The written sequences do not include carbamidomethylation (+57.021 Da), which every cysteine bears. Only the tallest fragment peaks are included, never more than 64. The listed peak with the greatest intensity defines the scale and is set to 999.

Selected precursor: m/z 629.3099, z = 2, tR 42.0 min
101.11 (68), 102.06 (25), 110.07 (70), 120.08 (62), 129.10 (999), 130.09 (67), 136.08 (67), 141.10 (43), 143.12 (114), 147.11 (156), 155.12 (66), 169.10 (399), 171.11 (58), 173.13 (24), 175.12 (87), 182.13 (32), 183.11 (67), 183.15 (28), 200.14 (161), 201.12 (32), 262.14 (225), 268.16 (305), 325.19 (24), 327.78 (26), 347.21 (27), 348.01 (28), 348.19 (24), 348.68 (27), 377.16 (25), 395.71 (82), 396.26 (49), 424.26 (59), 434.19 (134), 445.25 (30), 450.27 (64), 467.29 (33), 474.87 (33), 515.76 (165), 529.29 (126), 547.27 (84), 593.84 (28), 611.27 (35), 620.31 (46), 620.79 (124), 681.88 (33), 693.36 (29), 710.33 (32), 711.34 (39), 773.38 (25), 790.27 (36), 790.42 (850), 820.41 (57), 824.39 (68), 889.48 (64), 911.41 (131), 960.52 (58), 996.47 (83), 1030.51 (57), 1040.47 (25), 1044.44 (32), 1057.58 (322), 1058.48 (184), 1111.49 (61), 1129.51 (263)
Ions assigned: y1 at 147.11, y2 at 262.14, y3 at 377.16, y4 at 434.19, y5 at 547.27, y6 at 710.33, y8 at 911.41, y9 at 1058.48, y10 at 1129.51, b2 at 200.14, b3 at 347.21, b6 at 711.34, b9 at 996.47, y1-H2O at 129.10, y1-NH3 at 130.09, y9-H2O at 1040.47, b2-H2O at 182.13, b2-NH3 at 183.11, a1 at 101.11, prec-H2O++ at 620.31, prec-NH3++ at 620.79, imm(F) at 120.08, imm(Y) at 136.08
Putative peptide: KAFSNYLGDDK (99%)
Chemical formula: C56H84N14O19; Calculated mass: 1256.6037 Da; Precursor mass error: +1.2 ppm

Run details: Origin (species): Marchantia polymorpha. Sample conditions: run type: fraction series; material: thallus with rhizoids; pooled conditions: Tak-1, Tak-2, Mpfer-1, Mpmri-1; extract: strong cation exchange fractionation; fraction: SCX fraction 8. Protease: trypsin. The instrument was Q Exactive Plus, and the fragmentation method was HCD.